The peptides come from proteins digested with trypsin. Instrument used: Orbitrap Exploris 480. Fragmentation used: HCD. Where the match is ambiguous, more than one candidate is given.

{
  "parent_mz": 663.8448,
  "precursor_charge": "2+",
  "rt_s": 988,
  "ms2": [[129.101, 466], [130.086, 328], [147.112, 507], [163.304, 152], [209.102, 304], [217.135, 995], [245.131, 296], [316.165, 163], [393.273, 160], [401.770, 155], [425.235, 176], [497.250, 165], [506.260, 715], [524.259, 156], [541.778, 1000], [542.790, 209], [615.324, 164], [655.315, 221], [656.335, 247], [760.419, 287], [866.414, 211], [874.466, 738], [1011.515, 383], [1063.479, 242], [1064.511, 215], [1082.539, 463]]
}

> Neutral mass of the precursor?
With 1.00728 as the proton mass, (m/z − 1.00728) × 2 = 1325.675 Da.

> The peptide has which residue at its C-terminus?
Lysine (K).

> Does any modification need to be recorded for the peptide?
No, none to report.

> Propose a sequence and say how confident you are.
- MIAHNGEINTVK - 99%

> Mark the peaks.
147.11 y1, 760.42 y7, 874.47 y8, 1011.52 y9, 506.26 y9++, 1082.54 y10, 541.78 y10++, 245.13 b2, 316.17 b3, 866.41 b8, 129.10 y1-H2O, 130.09 y1-NH3, 497.25 y9-H2O++, 1063.48 b10-H2O, 217.14 a2, 209.10 internal AH

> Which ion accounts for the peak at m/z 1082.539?
m/z: 1082.539 | Ion: y10 | Description: the last 10 residues (AHNGEINTVK), charge 1+